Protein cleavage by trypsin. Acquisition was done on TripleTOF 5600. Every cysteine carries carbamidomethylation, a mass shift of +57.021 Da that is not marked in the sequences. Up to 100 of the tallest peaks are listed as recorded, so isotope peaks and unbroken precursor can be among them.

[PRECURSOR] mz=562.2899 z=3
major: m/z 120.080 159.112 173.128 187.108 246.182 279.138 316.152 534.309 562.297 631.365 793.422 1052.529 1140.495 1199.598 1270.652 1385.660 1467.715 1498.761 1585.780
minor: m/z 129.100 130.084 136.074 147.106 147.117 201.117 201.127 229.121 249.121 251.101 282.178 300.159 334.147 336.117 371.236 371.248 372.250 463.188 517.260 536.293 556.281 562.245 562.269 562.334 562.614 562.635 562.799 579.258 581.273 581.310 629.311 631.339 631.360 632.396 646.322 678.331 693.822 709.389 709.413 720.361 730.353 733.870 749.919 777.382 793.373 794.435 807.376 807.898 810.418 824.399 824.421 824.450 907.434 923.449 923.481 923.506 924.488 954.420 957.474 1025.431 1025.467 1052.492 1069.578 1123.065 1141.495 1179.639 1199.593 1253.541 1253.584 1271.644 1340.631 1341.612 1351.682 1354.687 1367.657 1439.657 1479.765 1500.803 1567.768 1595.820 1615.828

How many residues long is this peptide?
15 residues in total.

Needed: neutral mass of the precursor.
Applying (m/z − 1.00728) × 3 yields 1683.848 Da.

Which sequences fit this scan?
{"VSLDAFEVDKGYDVK": "99%"}

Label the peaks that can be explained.
246.182,y2
709.389,y6
824.421,y7
923.481,y8
1052.529,y9
1199.593,y10
1270.652,y11
1385.660,y12
1498.761,y13
1585.780,y14
187.108,b2
1439.657,b13
130.084,y1-17
807.376,y7-17
1253.584,y11-17
1367.657,y12-18
1567.768,y14-18
282.178,b3-18
159.112,a2
556.281,p-18^3+
229.121,LD internal
316.152,SLD internal
336.117,GYD internal
120.080,immonium F
136.074,immonium Y

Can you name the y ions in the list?
y2, y6, y7, y8, y9, y10, y11, y12, y13 and y14.

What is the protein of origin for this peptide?
Calponin-homology (CH) domain-containing protein (A0AAF5I3R1), residues 2121 to 2135 (not unique: other genes encoding it, 1).

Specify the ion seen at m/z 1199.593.
m/z 1199.593: y10, the last 10 residues (FEVDKGYDVK), charge 1+.